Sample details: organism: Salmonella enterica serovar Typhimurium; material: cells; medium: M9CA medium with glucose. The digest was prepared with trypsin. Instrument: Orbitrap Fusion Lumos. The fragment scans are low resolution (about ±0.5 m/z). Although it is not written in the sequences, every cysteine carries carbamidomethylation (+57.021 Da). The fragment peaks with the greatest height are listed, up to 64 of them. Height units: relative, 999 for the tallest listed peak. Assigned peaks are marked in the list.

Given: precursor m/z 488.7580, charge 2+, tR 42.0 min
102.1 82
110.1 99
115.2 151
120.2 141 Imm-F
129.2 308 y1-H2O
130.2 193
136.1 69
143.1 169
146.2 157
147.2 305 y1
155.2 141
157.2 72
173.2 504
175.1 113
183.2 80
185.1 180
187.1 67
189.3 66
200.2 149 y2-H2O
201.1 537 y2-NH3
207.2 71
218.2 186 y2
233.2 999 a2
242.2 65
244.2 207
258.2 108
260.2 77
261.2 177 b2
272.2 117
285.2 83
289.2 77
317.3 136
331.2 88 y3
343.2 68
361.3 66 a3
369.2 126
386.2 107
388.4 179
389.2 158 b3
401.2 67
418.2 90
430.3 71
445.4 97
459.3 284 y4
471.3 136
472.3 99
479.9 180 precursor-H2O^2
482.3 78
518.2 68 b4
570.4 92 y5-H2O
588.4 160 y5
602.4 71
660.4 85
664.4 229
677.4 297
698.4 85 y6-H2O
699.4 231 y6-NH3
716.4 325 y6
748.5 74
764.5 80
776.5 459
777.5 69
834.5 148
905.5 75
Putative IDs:
- (+26.02)-SFQEQLAK, 0.80